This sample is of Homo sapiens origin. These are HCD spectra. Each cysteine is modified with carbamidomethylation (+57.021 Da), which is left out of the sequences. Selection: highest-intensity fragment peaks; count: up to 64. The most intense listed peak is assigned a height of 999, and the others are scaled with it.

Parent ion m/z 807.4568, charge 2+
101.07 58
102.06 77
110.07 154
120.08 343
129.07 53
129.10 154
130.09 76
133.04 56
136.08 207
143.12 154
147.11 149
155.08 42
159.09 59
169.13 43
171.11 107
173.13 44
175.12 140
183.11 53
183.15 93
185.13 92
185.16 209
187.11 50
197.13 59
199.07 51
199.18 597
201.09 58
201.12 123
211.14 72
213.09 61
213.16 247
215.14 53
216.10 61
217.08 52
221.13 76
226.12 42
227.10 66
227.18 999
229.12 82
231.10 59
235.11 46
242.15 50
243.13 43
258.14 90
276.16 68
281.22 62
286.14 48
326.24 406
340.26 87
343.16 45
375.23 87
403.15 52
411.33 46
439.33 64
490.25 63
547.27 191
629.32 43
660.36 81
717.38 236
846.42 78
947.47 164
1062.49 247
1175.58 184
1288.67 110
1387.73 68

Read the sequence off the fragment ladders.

Precursor neutral mass is 1612.899 Da (m/z 807.4568, charge state 2+).

y series read C-terminus first; origin at water plus a proton (19.018):
y1 147.11: +128.09 = K
y2 276.16: +129.05 = E
y3 375.23: +99.07 = V
y4 490.25: +115.02 = D
y5 547.27: +57.02 = G
y6 660.36: +113.09 = L/I
y7 717.38: +57.02 = G
y8 846.42: +129.04 = E
y9 947.47: +101.05 = T
y10 1062.49: +115.02 = D
y11 1175.58: +113.09 = L/I
y12 1288.67: +113.09 = L/I
y13 1387.73: +99.06 = V
Subtract the last y ion from the whole peptide (MH+): 226.18 = tentatively L/I + L/I

From the N-terminus, the b series, with one proton (1.007) as its origin:
b2 227.18: +226.17 = tentatively L/I + L/I
b3 326.24: +99.06 = V
b4 439.33: +113.09 = L/I

So far the sequence reads [gap 226.17]VLLDTEGLGDVEK, with masses in place of the unread parts. L = Leu or Ile.

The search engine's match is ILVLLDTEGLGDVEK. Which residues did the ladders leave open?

The gap of 226.17 is IL, calculated 226.168.
Whole peptide: calculated 1612.892 Da, measured 1612.899.

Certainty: 99%
Peak labels:
227.18 → b2+
199.18 → a2+
326.24 → b3+
213.16 → internal LV
1062.49 → y10+
717.38 → y7+
185.16 → internal LV-CO
547.27 → y5+
1175.58 → y11+
947.47 → y9+
143.12 → internal GL-CO
129.10 → y1-H2O+
147.11 → y1+
201.12 → internal LD-CO
1288.67 → y12+
171.11 → internal GL
258.14 → y2-H2O+
375.23 → y3+
229.12 → internal LD
660.36 → y6+
846.42 → y8+
102.06 → immonium E
130.09 → y1-NH3+
1387.73 → y13+
276.16 → y2+
439.33 → b4+
490.25 → y4+
213.09 → internal TE-H2O
231.10 → internal TE
217.08 → internal DT
403.15 → internal DTEG
199.07 → internal DT-H2O
411.33 → a4+
343.16 → internal GLGD